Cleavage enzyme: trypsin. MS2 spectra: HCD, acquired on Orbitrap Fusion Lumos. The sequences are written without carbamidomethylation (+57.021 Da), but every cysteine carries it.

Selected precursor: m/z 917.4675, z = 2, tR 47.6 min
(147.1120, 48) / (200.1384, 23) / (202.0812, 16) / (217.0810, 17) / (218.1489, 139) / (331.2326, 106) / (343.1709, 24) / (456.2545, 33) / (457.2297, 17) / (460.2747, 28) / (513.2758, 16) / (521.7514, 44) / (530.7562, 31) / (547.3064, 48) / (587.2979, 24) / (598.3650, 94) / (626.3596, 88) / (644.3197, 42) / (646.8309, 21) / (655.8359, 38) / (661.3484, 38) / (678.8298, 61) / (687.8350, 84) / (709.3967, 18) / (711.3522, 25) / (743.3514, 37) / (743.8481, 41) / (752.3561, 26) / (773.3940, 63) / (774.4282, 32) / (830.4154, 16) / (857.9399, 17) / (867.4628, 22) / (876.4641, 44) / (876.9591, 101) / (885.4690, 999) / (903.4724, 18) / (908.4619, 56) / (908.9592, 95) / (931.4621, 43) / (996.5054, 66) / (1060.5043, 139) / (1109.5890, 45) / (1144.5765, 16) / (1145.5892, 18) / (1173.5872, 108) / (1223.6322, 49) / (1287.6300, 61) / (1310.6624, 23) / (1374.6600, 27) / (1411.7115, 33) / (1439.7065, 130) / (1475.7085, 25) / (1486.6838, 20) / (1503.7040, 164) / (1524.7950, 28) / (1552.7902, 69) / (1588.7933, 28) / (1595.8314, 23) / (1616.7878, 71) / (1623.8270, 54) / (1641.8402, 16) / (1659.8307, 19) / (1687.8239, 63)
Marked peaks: {"885.4690": "y(8)-H2O", "1503.7040": "b(14)", "1060.5043": "b(10)", "218.1489": "y(2)", "1439.7065": "b(14)-CH4SO", "1173.5872": "b(11)", "331.2326": "y(3)", "908.9592": "p-NH3 2+", "598.3650": "a(6)", "626.3596": "b(6)", "687.8350": "b(13) 2+", "1616.7878": "b(15)", "1552.7902": "b(15)-CH4SO", "996.5054": "b(10)-CH4SO", "773.3940": "b(7)", "1687.8239": "b(16)", "1287.6300": "b(12)", "678.8298": "b(13)-H2O 2+", "908.4619": "p-H2O 2+", "1623.8270": "b(16)-CH4SO", "1223.6322": "b(12)-CH4SO", "147.1120": "y(1)", "547.3064": "y(5)", "1109.5890": "b(11)-CH4SO", "521.7514": "b(10)-H2O 2+", "931.4621": "b(9)", "644.3197": "b(12) 2+", "743.8481": "b(14)-NH3 2+", "661.3484": "y(6)", "743.3514": "b(14)-H2O 2+", "456.2545": "b(4)", "774.4282": "y(7)", "530.7562": "b(10) 2+", "1588.7933": "a(15)", "460.2747": "y(4)", "1374.6600": "b(13)", "752.3561": "b(14) 2+", "1475.7085": "a(14)", "343.1709": "b(3)", "587.2979": "b(11) 2+", "1310.6624": "b(13)-CH4SO", "200.1384": "y(2)-H2O", "867.4628": "b(9)-CH4SO", "1486.6838": "b(14)-NH3", "1659.8307": "y(16)-H2O", "1145.5892": "a(11)", "903.4724": "y(8)", "709.3967": "b(7)-CH4SO", "217.0810": "internal SE", "457.2297": "b(9)-H2O 2+", "202.0812": "internal NS", "1144.5765": "y(11)-CH4SO", "830.4154": "b(8)", "513.2758": "b(5)"}
Assignment: RGELGIM(ox)GTELNSELAK (99%)
PTMs: oxidation on M7; Calculated mass: 1832.9302 Da; Precursor mass error: -5.3 ppm; Explained intensity: 91%; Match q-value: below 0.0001